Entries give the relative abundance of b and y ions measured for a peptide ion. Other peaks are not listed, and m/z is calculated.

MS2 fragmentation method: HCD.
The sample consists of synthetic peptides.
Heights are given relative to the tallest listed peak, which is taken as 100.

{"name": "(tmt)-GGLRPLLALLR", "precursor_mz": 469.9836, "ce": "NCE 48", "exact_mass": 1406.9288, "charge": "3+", "MZ": [175.119, 287.192, 288.203, 293.208, 307.203, 344.213, 355.729, 398.276, 401.287, 412.271, 457.297, 468.813, 472.324, 504.332, 560.874, 585.408, 613.398, 698.492, 795.545, 936.619, 1007.656], "i": [100, 12, 11, 5, 12, 68, 5, 25, 9, 19, 40, 22, 28, 16, 3, 32, 2, 15, 36, 7, 2], "ann": ["y_1", "b_1", "y_2", "y_5++", "b_4++", "b_2", "b_5++", "y_7++", "y_3", "b_6++", "b_3", "b_7++", "y_4", "b_8++", "b_9++", "y_5", "b_4", "y_6", "y_7", "b_7", "b_8"]}

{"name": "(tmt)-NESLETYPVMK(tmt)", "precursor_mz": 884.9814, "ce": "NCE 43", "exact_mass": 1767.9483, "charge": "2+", "MZ": [344.213, 376.276, 473.256, 507.316, 560.288, 606.385, 673.372, 703.437, 802.414, 866.501, 903.462, 967.548, 1066.525, 1096.591, 1163.578], "i": [63, 72, 79, 73, 95, 12, 52, 100, 86, 16, 49, 7, 15, 3, 3], "ann": ["b_1", "y_1", "b_2", "y_2", "b_3", "y_3", "b_4", "y_4", "b_5", "y_5", "b_6", "y_6", "b_7", "y_7", "b_8"]}

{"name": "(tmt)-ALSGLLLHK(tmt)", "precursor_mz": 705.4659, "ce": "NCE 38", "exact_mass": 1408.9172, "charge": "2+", "MZ": [301.207, 376.276, 414.291, 501.323, 513.335, 555.366, 558.345, 626.419, 671.429, 739.503, 784.513, 852.587, 897.597, 909.608, 996.640, 1034.656, 1109.724], "i": [62, 100, 38, 20, 92, 3, 24, 46, 55, 26, 71, 9, 57, 14, 28, 13, 14], "ann": ["b_1", "y_1", "b_2", "b_3", "y_2", "y_8++", "b_4", "y_3", "b_5", "y_4", "b_6", "y_5", "b_7", "y_6", "y_7", "b_8", "y_8"]}

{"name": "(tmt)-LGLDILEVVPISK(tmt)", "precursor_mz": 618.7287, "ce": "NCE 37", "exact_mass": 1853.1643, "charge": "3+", "MZ": [337.226, 343.254, 376.276, 400.276, 463.308, 513.360, 576.392, 628.387, 673.445, 741.471, 772.513, 854.555, 983.597, 1000.624, 1082.666, 1181.734], "i": [16, 3, 16, 2, 44, 3, 14, 31, 100, 50, 5, 23, 63, 1, 15, 4], "ann": ["y_4++", "b_1", "y_1", "b_2", "y_2", "b_3", "y_3", "b_4", "y_4", "b_5", "y_5", "b_6", "b_7", "y_7", "b_8", "b_9"]}

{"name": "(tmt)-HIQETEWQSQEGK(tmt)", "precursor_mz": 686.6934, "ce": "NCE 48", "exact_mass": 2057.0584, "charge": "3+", "MZ": [304.690, 367.229, 369.211, 376.276, 433.297, 480.313, 562.340, 608.372, 690.398, 737.414, 777.430, 838.462, 967.505], "i": [19, 100, 8, 20, 48, 44, 24, 24, 6, 17, 13, 11, 12], "ann": ["b_3++", "b_1", "b_4++", "y_1", "y_2", "b_2", "y_3", "b_3", "y_4", "b_4", "y_5", "b_5", "b_6"]}

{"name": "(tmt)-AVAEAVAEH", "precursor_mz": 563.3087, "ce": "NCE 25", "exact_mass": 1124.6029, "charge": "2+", "MZ": [156.077, 285.119, 301.207, 356.156, 400.276, 455.225, 471.313, 526.262, 600.355, 671.393, 770.461, 841.498, 970.541], "i": [100, 18, 3, 21, 4, 4, 3, 5, 14, 27, 34, 30, 60], "ann": ["y_1", "y_2", "b_1", "y_3", "b_2", "y_4", "b_3", "y_5", "b_4", "b_5", "b_6", "b_7", "b_8"]}

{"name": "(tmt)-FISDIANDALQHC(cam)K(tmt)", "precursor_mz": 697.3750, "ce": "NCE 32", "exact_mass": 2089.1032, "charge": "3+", "MZ": [337.186, 376.276, 377.239, 401.216, 457.758, 490.323, 493.276, 536.306, 550.790, 577.355, 607.811, 643.330, 673.365, 692.382, 699.872, 757.385, 777.909, 800.901, 801.424, 805.466, 857.443, 857.925, 876.503, 914.508, 985.545, 990.546, 1100.572, 1105.573, 1176.610, 1214.615, 1285.652, 1289.694, 1417.752], "i": [62, 41, 12, 8, 13, 15, 32, 93, 7, 5, 7, 5, 94, 100, 11, 2, 8, 6, 42, 51, 6, 11, 34, 14, 5, 8, 4, 35, 29, 3, 2, 18, 12], "ann": ["y_3++", "y_1", "b_1", "y_4++", "y_5++", "b_2", "y_6++", "y_2", "y_7++", "b_3", "y_8++", "y_9++", "y_3", "b_4", "y_10++", "y_11++", "b_12++", "y_12++", "y_4", "b_5", "y_13++", "b_13++", "b_6", "y_5", "y_6", "b_7", "y_7", "b_8", "b_9", "y_8", "y_9", "b_10", "b_11"]}

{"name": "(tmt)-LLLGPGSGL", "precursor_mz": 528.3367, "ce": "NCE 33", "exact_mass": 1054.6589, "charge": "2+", "MZ": [132.102, 189.123, 276.155, 343.254, 430.230, 456.338, 487.251, 569.422, 626.444, 780.518, 867.550, 924.572], "i": [14, 23, 7, 12, 19, 28, 8, 49, 100, 24, 18, 14], "ann": ["y_1", "y_2", "y_3", "b_1", "y_5", "b_2", "y_6", "b_3", "b_4", "b_6", "b_7", "b_8"]}

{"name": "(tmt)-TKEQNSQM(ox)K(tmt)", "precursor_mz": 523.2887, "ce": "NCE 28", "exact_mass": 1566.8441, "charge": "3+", "MZ": [262.159, 294.681, 326.189, 358.711, 369.704, 376.276, 415.732, 426.726, 459.248, 459.313, 490.755, 555.277, 588.355, 596.795, 651.370, 716.414, 738.402, 830.457, 852.445, 917.489], "i": [10, 9, 32, 18, 61, 76, 35, 35, 43, 100, 19, 5, 48, 13, 58, 47, 36, 37, 19, 15], "ann": ["y_2++", "b_3++", "y_3++", "b_4++", "y_4++", "y_1", "b_5++", "y_5++", "b_6++", "b_2", "y_6++", "y_7++", "b_3", "b_8++", "y_3", "b_4", "y_4", "b_5", "y_5", "b_6"]}

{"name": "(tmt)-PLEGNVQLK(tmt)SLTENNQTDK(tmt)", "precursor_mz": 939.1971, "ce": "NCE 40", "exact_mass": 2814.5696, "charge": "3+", "MZ": [327.223, 376.276, 440.307, 491.303, 569.350, 592.350, 626.371, 719.445, 720.409, 740.414, 762.961, 819.503, 834.452, 839.482, 868.483, 870.027, 934.548, 948.495, 967.541, 989.055, 991.570, 1048.591, 1077.537, 1080.625, 1112.620, 1124.121, 1178.585, 1220.658, 1291.669, 1378.701], "i": [5, 100, 25, 17, 35, 24, 11, 19, 12, 45, 16, 7, 15, 24, 4, 4, 5, 14, 32, 3, 8, 4, 11, 14, 3, 4, 16, 4, 5, 15], "ann": ["b_1", "y_1", "b_2", "y_2", "b_3", "y_3", "b_4", "b_9++", "y_4", "b_5", "b_10++", "b_11++", "y_5", "b_6", "y_11++", "b_12++", "b_13++", "y_6", "b_7", "y_13++", "b_14++", "b_15++", "y_7", "b_8", "b_16++", "y_16++", "y_8", "b_18++", "y_9", "y_10"]}

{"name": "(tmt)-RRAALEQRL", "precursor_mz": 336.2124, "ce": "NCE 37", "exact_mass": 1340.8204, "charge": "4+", "MZ": [132.102, 181.462, 193.639, 205.141, 228.820, 266.515, 271.690, 288.203, 307.208, 309.529, 342.727, 352.215, 386.271, 400.735, 416.262, 463.790, 527.820, 545.304, 658.388, 729.425, 800.462], "i": [17, 83, 12, 41, 41, 19, 17, 41, 37, 36, 59, 22, 24, 5, 100, 53, 22, 76, 14, 5, 3], "ann": ["y_1", "b_2+++", "b_1++", "b_3+++", "b_4+++", "b_5+++", "b_2++", "y_2", "b_3++", "b_6+++", "b_4++", "b_7+++", "b_1", "y_7++", "y_3", "b_6++", "b_7++", "y_4", "y_5", "y_6", "y_7"]}

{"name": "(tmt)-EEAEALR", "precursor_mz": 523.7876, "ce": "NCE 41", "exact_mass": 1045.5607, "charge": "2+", "MZ": [175.119, 288.203, 359.240, 488.255, 559.292, 688.335, 759.372, 872.456], "i": [100, 5, 22, 24, 40, 90, 49, 12], "ann": ["y_1", "y_2", "y_3", "b_2", "b_3", "b_4", "b_5", "b_6"]}

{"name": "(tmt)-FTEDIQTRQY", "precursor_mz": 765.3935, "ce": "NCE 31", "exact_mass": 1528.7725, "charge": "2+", "MZ": [182.081, 310.140, 377.239, 466.241, 478.286, 567.289, 607.329, 610.827, 674.857, 695.347, 722.356, 808.431, 835.440, 923.458, 963.498, 1052.501, 1064.546, 1153.548], "i": [2, 3, 19, 3, 8, 5, 13, 38, 17, 7, 100, 87, 29, 15, 26, 9, 9, 31], "ann": ["y_1", "y_2", "b_1", "y_3", "b_2", "y_4", "b_3", "b_8++", "b_9++", "y_5", "b_4", "y_6", "b_5", "y_7", "b_6", "y_8", "b_7", "y_9"]}

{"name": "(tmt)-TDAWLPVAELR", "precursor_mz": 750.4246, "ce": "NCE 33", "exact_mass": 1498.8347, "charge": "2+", "MZ": [175.119, 288.203, 331.218, 446.245, 488.283, 517.282, 684.404, 703.361, 797.488, 816.445, 913.498, 983.567, 1012.567, 1054.604, 1083.604, 1169.631, 1212.646, 1325.730], "i": [40, 97, 16, 84, 5, 28, 43, 43, 20, 100, 4, 16, 9, 43, 8, 12, 24, 5], "ann": ["y_1", "y_2", "b_1", "b_2", "y_4", "b_3", "y_6", "b_4", "y_7", "b_5", "b_6", "y_8", "b_7", "y_9", "b_8", "y_10", "b_9", "b_10"]}